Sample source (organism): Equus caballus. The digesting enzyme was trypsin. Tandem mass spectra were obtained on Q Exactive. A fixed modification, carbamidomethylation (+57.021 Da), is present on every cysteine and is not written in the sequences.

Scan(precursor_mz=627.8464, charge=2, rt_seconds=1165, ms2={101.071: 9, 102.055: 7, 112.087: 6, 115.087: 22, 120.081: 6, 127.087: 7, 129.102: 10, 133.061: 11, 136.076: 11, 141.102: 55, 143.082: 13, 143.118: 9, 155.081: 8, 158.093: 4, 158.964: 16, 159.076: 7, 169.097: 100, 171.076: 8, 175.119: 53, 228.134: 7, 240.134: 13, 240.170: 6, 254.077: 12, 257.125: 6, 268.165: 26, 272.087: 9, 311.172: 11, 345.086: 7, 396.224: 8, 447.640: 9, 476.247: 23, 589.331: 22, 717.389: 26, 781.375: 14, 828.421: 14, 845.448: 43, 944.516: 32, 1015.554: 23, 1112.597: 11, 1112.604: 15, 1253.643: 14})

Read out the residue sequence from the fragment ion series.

A precursor at m/z 627.8464 with charge 2+ means a neutral mass of 1253.678 Da.

Stepping through the y ions from the C-terminus, beginning from water plus a proton (19.018):
y1 175.119: +156.101 = R
y? 476.247: +301.128 = an open gap
y? 589.331: +113.084 = L/I
y? 717.389: +128.058 = Q
y? 845.448: +128.059 = Q
y? 944.516: +99.068 = V
y? 1015.554: +71.038 = A
y? 1112.604: +97.050 = P
MH+ - last y ion: 142.08 = a gap consistent with A + A

b ladder as read from the N-terminus, with a proton (1.007) as the base:
b2 143.082: +142.075 = a gap consistent with A + A
b3 240.134: +97.052 = P
b4 311.172: +71.038 = A

Sequence with mass gaps: [gap 142.075]PAVQQL[gap 301.128]R. Read L as L or I.

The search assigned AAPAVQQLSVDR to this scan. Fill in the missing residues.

142.075: AA, 142.074 by calculation
301.128: SVD, 301.127 by calculation
Calculated mass 1253.673 Da; observed 1253.678 Da.

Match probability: 99%
Fragment annotation: 101.071 = imm Q; 112.087 = imm R-NH3; 115.087 = a2; 141.102 = int. AP-CO; 143.082 = b2; 158.093 = y1-NH3; 169.097 = int. AP; 175.119 = y1; 228.134 = int. VQ; 240.134 = b3; 257.125 = int. QQ; 268.165 = int. PAV; 311.172 = b4; 396.224 = int. PAVQ; 476.247 = y4; 589.331 = y5; 717.389 = y6; 828.421 = y7-NH3; 845.448 = y7; 944.516 = y8; 1015.554 = y9; 1112.604 = y10